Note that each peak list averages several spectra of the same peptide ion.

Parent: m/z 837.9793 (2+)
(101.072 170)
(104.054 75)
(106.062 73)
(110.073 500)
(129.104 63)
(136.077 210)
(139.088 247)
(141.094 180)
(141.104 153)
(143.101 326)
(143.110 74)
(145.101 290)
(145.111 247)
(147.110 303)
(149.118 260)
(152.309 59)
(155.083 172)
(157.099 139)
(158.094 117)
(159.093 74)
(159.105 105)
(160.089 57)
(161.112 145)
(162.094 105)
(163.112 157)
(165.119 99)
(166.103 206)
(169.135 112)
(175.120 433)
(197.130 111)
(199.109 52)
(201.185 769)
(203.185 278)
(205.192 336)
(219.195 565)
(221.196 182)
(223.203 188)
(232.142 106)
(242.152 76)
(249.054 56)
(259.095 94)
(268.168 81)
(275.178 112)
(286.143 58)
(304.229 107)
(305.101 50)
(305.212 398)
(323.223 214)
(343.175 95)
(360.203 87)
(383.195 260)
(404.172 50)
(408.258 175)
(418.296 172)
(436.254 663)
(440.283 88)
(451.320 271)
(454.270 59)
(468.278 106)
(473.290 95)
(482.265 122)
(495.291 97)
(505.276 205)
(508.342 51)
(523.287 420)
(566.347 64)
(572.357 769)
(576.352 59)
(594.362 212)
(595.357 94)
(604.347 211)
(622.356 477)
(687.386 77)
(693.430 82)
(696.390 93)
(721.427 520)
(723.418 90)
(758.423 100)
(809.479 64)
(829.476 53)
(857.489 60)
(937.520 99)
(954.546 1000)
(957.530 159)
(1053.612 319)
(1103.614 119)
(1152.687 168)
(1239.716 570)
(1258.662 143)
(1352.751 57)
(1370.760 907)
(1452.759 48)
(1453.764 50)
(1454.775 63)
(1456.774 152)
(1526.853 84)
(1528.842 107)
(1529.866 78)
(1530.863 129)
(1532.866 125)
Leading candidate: [iTRAQ8plex]-MSVVPVADVLQGR (0.99)
Chemical formula: C66[13C]7H127N20[15N]O21S
Calculated mass: 1673.9441 Da
Backbone bonds with an ion: 12 of 12
From protein: Asparagine--tRNA ligase (asnS, P0A8M0)
Residues whose order the peaks leave open: none
Annotated peaks:
Q immonium: 101.072
M immonium: 104.054
y(1)-NH3+: 158.094
y(1)+: 175.120
y(2)+: 232.142
int. PVA: 268.168
int. VAD: 286.143
tag ion: 305.212
y(3)-NH3+: 343.175
y(3)+: 360.203
int. PVAD: 383.195
a(1)+: 408.258
b(1)+: 436.254
y(4)+: 473.290
int. PVADV: 482.265
a(2)+: 495.291
b(2)-H2O+: 505.276
b(2)+: 523.287
y(5)+: 572.357
a(3)+: 594.362
int. PVADVL: 595.357
b(3)-H2O+: 604.347
b(3)+: 622.356
y(6)+: 687.386
a(4)+: 693.430
b(4)+: 721.427
y(7)+: 758.423
precursor-NH3++: 829.476
y(8)+: 857.489
y(9)-NH3+: 937.520
y(9)+: 954.546
y(10)+: 1053.612
b(8)+: 1103.614
y(11)+: 1152.687
y(12)+: 1239.716

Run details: The sample was prepared from Escherichia coli. Which fragmentation method? HCD.